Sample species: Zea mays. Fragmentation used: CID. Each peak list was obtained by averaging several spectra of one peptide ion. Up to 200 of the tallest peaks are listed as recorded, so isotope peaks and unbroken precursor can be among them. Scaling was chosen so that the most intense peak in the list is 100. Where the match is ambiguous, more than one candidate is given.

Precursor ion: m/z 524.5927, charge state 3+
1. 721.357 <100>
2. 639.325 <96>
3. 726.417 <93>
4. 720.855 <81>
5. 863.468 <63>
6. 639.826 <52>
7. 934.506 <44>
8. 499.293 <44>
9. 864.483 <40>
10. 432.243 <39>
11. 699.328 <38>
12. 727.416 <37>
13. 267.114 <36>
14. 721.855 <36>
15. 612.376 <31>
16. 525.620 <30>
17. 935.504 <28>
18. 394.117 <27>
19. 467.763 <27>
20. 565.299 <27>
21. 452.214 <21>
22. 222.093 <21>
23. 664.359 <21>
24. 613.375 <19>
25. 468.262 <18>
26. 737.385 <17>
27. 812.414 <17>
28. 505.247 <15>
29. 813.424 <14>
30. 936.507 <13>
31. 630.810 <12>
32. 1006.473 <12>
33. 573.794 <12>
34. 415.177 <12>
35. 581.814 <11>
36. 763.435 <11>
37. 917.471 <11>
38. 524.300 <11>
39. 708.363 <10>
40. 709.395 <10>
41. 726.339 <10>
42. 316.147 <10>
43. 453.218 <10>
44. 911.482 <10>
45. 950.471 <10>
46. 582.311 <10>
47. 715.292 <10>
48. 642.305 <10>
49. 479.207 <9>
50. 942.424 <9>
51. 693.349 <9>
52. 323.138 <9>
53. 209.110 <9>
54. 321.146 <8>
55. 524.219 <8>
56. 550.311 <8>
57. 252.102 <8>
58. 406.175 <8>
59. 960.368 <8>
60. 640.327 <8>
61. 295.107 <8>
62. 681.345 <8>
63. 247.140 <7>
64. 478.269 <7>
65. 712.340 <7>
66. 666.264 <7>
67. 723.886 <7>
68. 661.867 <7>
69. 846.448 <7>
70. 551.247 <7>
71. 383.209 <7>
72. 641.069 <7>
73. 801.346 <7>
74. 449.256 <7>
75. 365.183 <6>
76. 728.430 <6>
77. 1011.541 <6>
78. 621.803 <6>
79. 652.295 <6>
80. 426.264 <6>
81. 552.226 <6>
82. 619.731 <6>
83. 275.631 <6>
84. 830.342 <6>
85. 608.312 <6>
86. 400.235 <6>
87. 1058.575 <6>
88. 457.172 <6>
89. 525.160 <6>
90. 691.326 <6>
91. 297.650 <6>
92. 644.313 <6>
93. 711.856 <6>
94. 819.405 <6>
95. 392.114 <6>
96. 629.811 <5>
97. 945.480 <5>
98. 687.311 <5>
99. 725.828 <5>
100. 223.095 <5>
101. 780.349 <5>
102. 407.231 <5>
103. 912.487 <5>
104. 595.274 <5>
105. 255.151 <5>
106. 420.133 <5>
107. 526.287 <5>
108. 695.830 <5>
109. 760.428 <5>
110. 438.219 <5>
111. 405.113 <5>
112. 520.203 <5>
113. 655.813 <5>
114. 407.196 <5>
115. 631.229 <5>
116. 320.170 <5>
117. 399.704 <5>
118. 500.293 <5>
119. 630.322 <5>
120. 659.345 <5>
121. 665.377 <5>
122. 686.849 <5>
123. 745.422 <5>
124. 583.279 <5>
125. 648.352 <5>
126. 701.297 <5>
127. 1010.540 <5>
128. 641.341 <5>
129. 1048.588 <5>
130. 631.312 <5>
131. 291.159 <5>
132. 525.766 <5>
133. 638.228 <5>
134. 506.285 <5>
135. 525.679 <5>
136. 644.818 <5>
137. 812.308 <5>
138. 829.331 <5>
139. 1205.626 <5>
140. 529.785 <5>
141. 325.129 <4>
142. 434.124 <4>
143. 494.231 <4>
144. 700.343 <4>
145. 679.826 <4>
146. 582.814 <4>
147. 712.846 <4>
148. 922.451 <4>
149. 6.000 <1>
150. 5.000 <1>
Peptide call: MYDDIAHNILNPR
Match confidence: high, 99%
Modifications: none
Molecular formula: C68H106N20O21S
Calculated mass: 1570.7562 Da
Order taken from the database: D4-I5, L10-P12
Assignments: y4+ 499.293, y5+ 612.376, y6+ 726.417, y7+ 863.468, y7++ 432.243, y8+ 934.506, y8++ 467.763, y10++ 581.814, y11++ 639.325, y12++ 720.855, b2+ 295.107, b8+ 960.368, b12++ 699.328, y6-NH3+ 709.395, y7-NH3+ 846.448, y8-NH3+ 917.471, y11-H2O++ 630.322, y11-NH3++ 630.810, y12-H2O++ 711.856, y12-NH3++ 712.340, a2+ 267.114, internal HN 252.102, internal AHN 323.138, internal HNI 365.183, internal YDD 394.117, internal DDIA 415.177, internal HNIL 478.269, y8++ iso1 468.262, y4+ iso1 500.293, y10++ iso1 582.311, y10++ iso2 582.814, y5+ iso1 613.375, y11-NH3++ iso1 631.312, y11++ iso1 639.826, y11++ iso2 640.327, y12-NH3++ iso1 712.846, y12++ iso1 721.357, y12++ iso2 721.855, y6+ iso1 727.416, y6+ iso2 728.430, y7+ iso1 864.483, y8+ iso1 935.504, y8+ iso2 936.507